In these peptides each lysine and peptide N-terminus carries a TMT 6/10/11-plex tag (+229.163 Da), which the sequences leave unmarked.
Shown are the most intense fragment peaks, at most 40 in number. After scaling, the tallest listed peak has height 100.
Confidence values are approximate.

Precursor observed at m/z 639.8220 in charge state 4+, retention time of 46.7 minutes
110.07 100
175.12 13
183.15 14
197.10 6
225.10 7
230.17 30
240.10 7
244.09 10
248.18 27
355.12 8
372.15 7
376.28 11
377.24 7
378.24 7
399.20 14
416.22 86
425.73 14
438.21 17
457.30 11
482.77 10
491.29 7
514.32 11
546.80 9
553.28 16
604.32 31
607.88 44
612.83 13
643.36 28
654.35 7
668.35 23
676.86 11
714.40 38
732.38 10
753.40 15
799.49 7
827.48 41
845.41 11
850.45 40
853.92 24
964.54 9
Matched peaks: 175.12 y1, 416.22 y4, 553.28 y5, 753.40 y7, 850.45 y8, 425.73 y8^2, 457.30 b3, 514.32 b4, 643.36 b5, 714.40 b6, 827.48 b7, 964.54 b8, 482.77 b8^2, 546.80 b9^2, 604.32 b10^2, 668.35 b11^2, 732.38 b12^2, 853.92 b14^2, 399.20 y4-17, 845.41 b14-17^2, 799.49 a7, 197.10 SH-28 internal, 225.10 SH internal, 244.09 QD internal, 372.15 QDQ internal, 110.07 imm H, 230.17 tag ion
Assignment: GGLGEALHQDQQQDPLSHPGSR
ID confidence: 99%
Mods: only the fixed ones
Elemental formula: C104[13C]4H171N34[15N]O37
Mass error: -3.5 ppm
Explained intensity: 78%
Bond coverage: 15 of 21
Residues whose order the peaks leave open: G1-L3, Q13-D14, L16-S17, P19-S21

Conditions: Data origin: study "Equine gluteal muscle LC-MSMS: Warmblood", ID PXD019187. Source organism: Equus caballus. The study asks which molecular changes drive myofibrillar myopathy (MFM) in Warmblood horses. Gluteus medius biopsies from 5 MFM and 4 control Warmblood horses were profiled by TMT10 quantitative proteomics alongside a separate mRNA-seq dataset. The proteins had been digested by trypsin. MS used: Q Exactive HF.